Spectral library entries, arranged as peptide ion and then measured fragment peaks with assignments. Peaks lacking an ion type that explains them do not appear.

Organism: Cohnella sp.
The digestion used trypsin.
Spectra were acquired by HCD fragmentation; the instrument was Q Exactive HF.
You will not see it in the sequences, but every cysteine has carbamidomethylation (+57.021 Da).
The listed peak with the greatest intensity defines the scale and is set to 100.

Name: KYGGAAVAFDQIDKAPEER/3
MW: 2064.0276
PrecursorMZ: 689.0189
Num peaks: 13
136.08 69 Y immonium
175.12 13 y(1)
304.16 16 y(2)
530.26 30 y(4)
543.28 9 y(9)²⁺
601.30 26 y(5)
647.35 11 b(7)
683.35 14 precursor-NH3³⁺
729.39 13 y(6)
759.40 100 b(15)-H2O²⁺
844.42 23 y(7)
887.44 40 y(17)²⁺
968.98 31 y(18)²⁺
Estimated confidence: confident

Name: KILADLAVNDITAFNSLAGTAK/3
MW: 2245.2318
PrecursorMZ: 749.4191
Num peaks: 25
120.08 62 F immonium
129.10 45 y(1)-H2O
130.09 12 y(1)-NH3
147.11 18 y(1)
200.14 17 y(2)-H2O
201.12 24 y(2)-NH3
202.08 12 internal NS
230.08 21 internal ND
315.17 30 internal NSL
329.15 21 internal VND
355.27 12 b(3)
376.22 21 y(4)
426.31 12 b(4)
447.26 25 y(5)
527.30 19 b(10)²⁺
647.38 29 y(7)
654.42 12 b(6)
725.46 42 b(7)
761.42 50 y(8)
824.52 32 b(8)
908.49 76 y(9)
938.57 15 b(9)
979.52 55 y(10)
1053.60 97 b(10)
1080.58 100 y(11)
Estimated confidence: confident